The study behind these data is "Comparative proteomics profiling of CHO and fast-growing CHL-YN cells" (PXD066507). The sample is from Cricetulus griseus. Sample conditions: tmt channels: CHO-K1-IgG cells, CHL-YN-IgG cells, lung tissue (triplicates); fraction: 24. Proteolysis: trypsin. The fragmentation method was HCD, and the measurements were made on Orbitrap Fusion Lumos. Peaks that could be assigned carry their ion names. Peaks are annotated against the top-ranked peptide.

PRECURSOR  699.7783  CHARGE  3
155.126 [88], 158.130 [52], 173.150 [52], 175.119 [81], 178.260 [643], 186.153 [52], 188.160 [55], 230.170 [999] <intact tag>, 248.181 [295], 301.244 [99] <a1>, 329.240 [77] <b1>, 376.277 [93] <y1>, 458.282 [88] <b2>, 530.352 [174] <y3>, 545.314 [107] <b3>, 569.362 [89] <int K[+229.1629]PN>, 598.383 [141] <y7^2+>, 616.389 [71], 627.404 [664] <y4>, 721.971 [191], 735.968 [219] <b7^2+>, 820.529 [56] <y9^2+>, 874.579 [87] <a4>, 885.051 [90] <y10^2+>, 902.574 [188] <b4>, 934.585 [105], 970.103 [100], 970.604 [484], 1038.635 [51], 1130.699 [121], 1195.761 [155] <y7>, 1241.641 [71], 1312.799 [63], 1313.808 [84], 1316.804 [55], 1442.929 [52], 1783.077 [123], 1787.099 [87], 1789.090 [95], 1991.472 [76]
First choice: [+229.1629]-VESK[+229.1629]PNK[+229.1629]PPGK[+229.1629] (0.99)
Molecular formula: C84[13C]16H169N19[15N]4O24
Matched intensity: 51%